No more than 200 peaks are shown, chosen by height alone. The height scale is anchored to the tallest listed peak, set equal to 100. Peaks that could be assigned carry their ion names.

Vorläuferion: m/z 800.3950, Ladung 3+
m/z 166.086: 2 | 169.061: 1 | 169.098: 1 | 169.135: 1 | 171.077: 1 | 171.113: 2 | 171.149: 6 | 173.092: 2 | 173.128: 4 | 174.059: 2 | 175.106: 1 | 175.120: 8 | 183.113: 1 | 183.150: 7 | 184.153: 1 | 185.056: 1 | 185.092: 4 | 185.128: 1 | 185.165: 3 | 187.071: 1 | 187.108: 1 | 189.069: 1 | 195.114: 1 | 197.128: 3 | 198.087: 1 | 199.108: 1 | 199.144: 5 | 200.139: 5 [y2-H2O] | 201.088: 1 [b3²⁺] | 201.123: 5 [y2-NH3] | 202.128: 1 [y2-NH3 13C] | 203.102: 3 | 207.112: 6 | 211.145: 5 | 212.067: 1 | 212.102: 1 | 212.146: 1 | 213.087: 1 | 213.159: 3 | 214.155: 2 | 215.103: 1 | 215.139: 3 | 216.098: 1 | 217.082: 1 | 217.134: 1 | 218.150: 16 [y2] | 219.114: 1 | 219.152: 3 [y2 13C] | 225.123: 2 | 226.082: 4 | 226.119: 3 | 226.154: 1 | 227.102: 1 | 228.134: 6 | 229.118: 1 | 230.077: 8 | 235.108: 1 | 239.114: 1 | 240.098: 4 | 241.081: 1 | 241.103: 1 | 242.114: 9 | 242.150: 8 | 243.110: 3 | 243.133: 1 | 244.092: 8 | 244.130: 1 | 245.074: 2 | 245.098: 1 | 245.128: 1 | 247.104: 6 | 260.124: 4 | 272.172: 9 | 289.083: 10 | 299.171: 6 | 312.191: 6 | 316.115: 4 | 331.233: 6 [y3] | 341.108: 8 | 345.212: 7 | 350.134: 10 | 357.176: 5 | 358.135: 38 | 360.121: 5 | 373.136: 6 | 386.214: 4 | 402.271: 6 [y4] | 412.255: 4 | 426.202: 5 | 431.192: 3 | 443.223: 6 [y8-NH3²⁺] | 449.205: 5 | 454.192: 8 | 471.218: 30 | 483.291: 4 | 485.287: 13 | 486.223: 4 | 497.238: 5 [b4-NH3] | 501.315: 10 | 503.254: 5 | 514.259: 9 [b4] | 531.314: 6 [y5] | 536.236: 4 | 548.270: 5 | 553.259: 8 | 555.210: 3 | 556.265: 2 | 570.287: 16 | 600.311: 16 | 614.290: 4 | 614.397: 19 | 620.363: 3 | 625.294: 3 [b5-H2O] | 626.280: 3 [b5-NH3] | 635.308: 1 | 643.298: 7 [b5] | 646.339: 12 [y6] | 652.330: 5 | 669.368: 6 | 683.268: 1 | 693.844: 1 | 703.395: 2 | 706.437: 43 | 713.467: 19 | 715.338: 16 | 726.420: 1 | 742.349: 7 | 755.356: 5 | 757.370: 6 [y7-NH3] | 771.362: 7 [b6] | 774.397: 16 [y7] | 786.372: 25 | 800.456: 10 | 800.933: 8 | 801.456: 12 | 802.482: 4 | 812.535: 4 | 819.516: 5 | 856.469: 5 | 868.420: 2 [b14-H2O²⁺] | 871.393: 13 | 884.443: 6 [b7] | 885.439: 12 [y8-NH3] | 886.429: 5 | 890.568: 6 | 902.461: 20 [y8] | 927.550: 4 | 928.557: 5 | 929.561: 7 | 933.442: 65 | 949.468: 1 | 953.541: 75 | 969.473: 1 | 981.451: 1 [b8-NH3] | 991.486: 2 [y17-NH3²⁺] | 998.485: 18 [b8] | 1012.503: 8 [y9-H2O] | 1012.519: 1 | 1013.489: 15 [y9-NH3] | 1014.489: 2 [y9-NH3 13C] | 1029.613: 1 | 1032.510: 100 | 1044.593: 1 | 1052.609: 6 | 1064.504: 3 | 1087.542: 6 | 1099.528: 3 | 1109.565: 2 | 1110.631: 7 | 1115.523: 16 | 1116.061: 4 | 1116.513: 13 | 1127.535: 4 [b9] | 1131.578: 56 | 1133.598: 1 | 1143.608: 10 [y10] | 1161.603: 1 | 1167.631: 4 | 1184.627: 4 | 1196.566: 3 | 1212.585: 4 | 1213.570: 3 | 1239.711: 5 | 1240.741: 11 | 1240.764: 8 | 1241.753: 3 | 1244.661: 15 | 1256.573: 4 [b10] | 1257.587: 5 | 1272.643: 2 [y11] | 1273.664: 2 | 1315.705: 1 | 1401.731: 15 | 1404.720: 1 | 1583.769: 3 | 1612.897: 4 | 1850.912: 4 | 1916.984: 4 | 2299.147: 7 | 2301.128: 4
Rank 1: [+43.0058]-DKNIEQLNEELQQQDEAIAK (confidence 0.50) or DK[+43.0058]NIEQLNEELQQQDEAIAK (confidence 0.15)
Precursor neutral mass: 2398.163 Da

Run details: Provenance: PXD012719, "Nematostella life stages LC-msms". The sample was sourced from Nematostella vectensis. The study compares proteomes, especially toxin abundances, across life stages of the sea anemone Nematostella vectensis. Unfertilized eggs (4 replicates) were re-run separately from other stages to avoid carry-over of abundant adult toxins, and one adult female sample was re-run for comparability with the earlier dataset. For digestion, trypsin was used. What were the spectra measured on? Q Exactive. Multiply charged fragments may be listed at their singly charged m/z, since the data were charge-deconvoluted.